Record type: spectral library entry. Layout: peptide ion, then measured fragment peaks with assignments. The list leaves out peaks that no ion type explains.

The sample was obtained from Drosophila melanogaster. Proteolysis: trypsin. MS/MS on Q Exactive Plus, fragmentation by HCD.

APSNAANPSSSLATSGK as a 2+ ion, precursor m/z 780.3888
129.102; 6.4 y1-H2O+
141.103; 12.5 a2+
147.113; 4.0 y1+
169.097; 10.6 b2+
185.127; 2.7 int(LA)
204.135; 6.6 y2+
256.130; 5.4 b3+
257.125; 3.3 int(NAA)
273.119; 4.3 int(SNA)
291.167; 12.4 y3+
299.135; 7.1 int(PSN)
342.177; 3.3 a4+
352.161; 3.6 b4-H2O+
353.145; 3.7 b4-NH3+
370.172; 19.4 b4+
392.214; 12.9 y4+
413.214; 7.4 a5+
423.198; 2.8 b5-H2O+
424.183; 12.2 b5-NH3+
441.210; 32.6 b5+
463.252; 11.2 y5+
484.253; 5.5 a6+
495.220; 9.8 b6-NH3+
512.247; 16.7 b6+
555.251; 4.6 int(PSNAAN)
576.335; 3.5 y6+
598.295; 3.1 a7+
609.263; 14.3 b7-NH3+
626.290; 25.9 b7+
663.368; 6.0 y7+
744.868; 26.9 y16++
750.399; 3.5 y8+
771.385; 13.7 precursor-H2O++
771.876; 27.4 precursor-NH3++
837.432; 6.3 y9+
916.472; 4.1 y10-H2O+
934.485; 100.0 y10+
1048.527; 38.8 y11+
1097.519; 3.0 b12+
1119.565; 33.2 y12+
1190.604; 12.1 y13+
1304.643; 6.4 y14+
1391.677; 11.9 y15+
Confidence in the match: 0.99

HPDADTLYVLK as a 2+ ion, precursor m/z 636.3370
110.072; 84.7 immonium H
129.102; 17.9 y1-H2O+
130.086; 12.2 y1-NH3+
136.076; 27.3 immonium Y
147.113; 31.1 y1+
185.092; 3.2 int(PD-CO)
213.087; 6.7 int(PD)
235.119; 45.0 b2+
242.186; 4.4 y2-H2O+
260.197; 28.6 y2+
284.124; 2.8 int(PDA)
332.135; 9.3 b3-H2O+
350.146; 2.0 b3+
359.266; 8.2 y3+
366.670; 1.8 b7-H2O++
399.151; 4.1 int(PDAD)
448.201; 2.6 b8-H2O++
457.207; 8.1 b8++
518.200; 2.9 b5-H2O+
522.328; 5.9 y4+
536.210; 2.2 b5+
558.801; 2.1 y10-H2O++
567.806; 48.1 y10++
613.284; 2.4 int(PDADTL)
627.330; 100.0 precursor-H2O++
732.331; 5.1 b7-H2O+
736.460; 5.6 y6+
750.341; 12.3 b7+
851.489; 3.6 y7+
885.413; 1.8 a8+
895.395; 6.8 b8-H2O+
913.405; 20.3 b8+
922.524; 12.8 y8+
984.474; 1.8 a9+
994.463; 13.1 b9-H2O+
1012.474; 18.1 b9+
1020.527; 3.6 y9-NH3+
1037.551; 26.2 y9+
1107.548; 4.5 b10-H2O+
1125.558; 7.9 b10+
1134.604; 33.0 y10+
Confidence in the match: 0.99